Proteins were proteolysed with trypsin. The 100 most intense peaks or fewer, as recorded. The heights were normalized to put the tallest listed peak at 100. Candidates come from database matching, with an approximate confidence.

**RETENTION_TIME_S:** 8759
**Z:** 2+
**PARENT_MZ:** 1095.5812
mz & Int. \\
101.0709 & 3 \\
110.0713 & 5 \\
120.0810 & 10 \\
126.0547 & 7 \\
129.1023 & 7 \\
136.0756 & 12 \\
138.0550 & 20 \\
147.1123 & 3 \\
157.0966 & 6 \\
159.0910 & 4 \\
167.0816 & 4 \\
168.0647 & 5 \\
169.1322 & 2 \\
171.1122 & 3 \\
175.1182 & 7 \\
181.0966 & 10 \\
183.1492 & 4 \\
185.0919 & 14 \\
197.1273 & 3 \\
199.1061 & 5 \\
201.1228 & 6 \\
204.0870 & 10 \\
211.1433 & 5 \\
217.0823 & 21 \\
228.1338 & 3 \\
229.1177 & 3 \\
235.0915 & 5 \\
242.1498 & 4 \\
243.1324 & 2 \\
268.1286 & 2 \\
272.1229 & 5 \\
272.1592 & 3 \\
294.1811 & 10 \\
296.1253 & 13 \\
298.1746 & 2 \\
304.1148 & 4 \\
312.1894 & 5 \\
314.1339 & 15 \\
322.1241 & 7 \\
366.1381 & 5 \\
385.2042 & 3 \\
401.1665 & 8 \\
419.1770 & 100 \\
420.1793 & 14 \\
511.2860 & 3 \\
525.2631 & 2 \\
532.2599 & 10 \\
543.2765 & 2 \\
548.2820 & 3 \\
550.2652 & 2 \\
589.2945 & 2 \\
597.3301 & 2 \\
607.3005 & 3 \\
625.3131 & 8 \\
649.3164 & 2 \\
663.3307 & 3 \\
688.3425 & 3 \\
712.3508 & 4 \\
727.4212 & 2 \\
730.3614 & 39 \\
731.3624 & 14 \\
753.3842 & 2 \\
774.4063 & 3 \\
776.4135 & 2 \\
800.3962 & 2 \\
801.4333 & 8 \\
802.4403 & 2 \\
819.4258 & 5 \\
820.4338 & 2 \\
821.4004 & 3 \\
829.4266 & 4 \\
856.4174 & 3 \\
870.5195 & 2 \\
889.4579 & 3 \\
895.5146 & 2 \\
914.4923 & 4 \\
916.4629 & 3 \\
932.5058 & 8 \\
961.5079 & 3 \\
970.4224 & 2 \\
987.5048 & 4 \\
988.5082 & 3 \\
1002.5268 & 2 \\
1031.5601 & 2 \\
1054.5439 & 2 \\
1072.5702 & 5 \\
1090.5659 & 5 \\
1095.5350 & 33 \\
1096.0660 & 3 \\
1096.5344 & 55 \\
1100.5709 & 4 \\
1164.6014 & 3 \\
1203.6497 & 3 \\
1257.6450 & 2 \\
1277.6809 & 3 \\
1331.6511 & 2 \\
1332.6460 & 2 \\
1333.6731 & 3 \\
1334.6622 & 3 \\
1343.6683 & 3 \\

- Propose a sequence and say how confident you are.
  GVDIYTGLLSALASVPTLPSES
Match confidence: confident

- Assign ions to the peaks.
  235.0915 y2+ | 322.1241 y3+ | 419.1770 y4+ | 532.2599 y5+ | 730.3614 y7+ | 829.4266 y8+ | 916.4629 y9+ | 987.5048 y10+ | 1100.5709 y11+ | 157.0966 b2+ | 272.1229 b3+ | 385.2042 b4+ | 649.3164 b6+ | 819.4258 b8+ | 932.5058 b9+ | 1090.5659 b11+ | 1203.6497 b12+ | 217.0823 y2-H2O+ | 304.1148 y3-H2O+ | 401.1665 y4-H2O+ | 712.3508 y7-H2O+ | 914.4923 b9-H2O+ | 1072.5702 b11-H2O+ | 129.1023 a2+ | 167.0816 internal PS-H2O | 169.1322 internal VP-CO | 171.1122 internal GL | 181.0966 internal PT-H2O | 183.1492 internal LP-CO | 185.0919 internal PS | 197.1273 internal VP | 199.1061 internal PT | 201.1228 internal LS | 211.1433 internal LP | 229.1177 internal DI | 272.1592 internal TGL | 294.1811 internal PTL-H2O | 296.1253 internal PSE-H2O | 298.1746 internal VPT | 312.1894 internal PTL | 314.1339 internal PSE | 625.3131 internal PTLPSE | 136.0756 imm(Y) | 420.1793 y4+ M+1 | 731.3624 y7+ M+1 | 820.4338 b8+ M+1 | 988.5082 y10+ M+1